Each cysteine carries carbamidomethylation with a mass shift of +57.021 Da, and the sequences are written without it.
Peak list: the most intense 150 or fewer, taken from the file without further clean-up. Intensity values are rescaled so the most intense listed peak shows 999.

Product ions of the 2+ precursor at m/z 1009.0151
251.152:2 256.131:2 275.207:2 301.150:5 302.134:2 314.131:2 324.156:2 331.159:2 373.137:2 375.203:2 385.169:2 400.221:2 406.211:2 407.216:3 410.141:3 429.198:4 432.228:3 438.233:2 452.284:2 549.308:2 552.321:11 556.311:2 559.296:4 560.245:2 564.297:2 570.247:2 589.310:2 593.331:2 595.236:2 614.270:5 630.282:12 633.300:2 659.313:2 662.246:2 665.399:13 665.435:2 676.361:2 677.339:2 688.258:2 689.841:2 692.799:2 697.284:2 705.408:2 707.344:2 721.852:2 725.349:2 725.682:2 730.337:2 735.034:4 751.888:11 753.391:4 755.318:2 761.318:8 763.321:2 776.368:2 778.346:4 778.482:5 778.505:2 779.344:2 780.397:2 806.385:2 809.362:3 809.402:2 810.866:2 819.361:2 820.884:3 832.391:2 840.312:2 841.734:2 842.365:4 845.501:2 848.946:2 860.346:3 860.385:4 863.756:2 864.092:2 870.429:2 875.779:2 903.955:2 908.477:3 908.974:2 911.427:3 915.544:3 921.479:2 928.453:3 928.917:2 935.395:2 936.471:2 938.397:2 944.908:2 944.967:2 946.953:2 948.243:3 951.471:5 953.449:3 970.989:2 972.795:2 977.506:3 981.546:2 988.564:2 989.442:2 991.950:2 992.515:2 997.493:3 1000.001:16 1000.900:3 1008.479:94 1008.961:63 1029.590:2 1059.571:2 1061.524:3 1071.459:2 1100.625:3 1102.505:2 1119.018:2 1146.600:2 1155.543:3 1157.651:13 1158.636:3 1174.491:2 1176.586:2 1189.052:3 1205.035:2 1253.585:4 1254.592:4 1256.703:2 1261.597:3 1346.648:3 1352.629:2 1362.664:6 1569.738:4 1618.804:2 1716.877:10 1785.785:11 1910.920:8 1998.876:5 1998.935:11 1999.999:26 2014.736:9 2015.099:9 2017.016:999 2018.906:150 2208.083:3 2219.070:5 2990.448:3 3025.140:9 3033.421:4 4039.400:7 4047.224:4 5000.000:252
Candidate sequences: {"SNVVDDMVGANHLLYNKK": "good, 90%"}
Monoisotopic mass: 2016.0099 Da
Mass error: +2.9 ppm
Explained intensity: 55%
Bond coverage: 14 of 17
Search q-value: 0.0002
Observed mass: 2016.016 Da
Order not fixed by the main ion series: S1-N2, Y15-N16
Annotated peaks:
ion	m/z
y2	275.207
b3	301.150
b4	400.221
y4	552.321
b6	630.282
y5	665.399
y13^2+	751.888
b7	761.318
y6	778.482
b15-NH3^2+	806.385
y14^2+	809.402
a8	832.391
b8-H2O	842.365
b8	860.385
y16^2+	908.477
y16^2+ iso1	908.974
y7	915.544
precursor-H2O^2+	1000.001
y8	1029.590
y9	1100.625
b11	1102.505
y10	1157.651
y11	1256.703
b13	1352.629
y15	1716.877
precursor	2017.016

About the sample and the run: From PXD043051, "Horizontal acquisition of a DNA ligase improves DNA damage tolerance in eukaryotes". The sample was prepared from Adineta vaga. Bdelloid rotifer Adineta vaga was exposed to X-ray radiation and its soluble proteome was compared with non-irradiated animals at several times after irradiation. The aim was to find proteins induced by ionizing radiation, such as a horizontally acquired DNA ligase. The sample: material: whole animal soluble protein extract. The digesting enzyme was trypsin. Instrument of acquisition: timsTOF Pro.